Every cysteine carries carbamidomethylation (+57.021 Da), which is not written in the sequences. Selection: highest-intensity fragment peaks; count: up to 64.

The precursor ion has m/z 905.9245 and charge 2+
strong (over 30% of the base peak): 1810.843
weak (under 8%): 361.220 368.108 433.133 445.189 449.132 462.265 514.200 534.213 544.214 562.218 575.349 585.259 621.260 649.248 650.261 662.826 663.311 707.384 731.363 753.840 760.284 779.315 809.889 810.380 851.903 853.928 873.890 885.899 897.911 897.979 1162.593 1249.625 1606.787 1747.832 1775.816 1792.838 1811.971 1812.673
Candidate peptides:
* GM[Oxidation]DELSEEDK[hydroxyisobutyryl]LTVSR	90%
Mods: oxidation on M2 and hydroxyisobutyrylation on K10 | Formula: C73H123N19O32S | Calculated mass: 1809.8302 Da | Matched intensity: 75% | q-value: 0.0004 | Source protein: ATP synthase F(1) complex catalytic subunit beta, mitochondrial (Atp5f1b, P56480)
Fragment assignments: 361.220 y_3, 449.132 b_4, 462.265 y_4, 544.214 b_5-H2O, 562.218 b_5, 575.349 y_5, 649.248 b_6, 760.284 b_7-H2O, 1162.593 y_9, 1249.625 y_10, 1606.787 y_13, 1810.843 parent

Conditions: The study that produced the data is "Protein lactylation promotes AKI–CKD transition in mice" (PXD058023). The sample was obtained from Mus musculus. Conditions of this sample: material: kidney. Protein cleavage by trypsin. MS used: timsTOF Pro. Charge deconvolution was applied to those fragments whose charge was readable.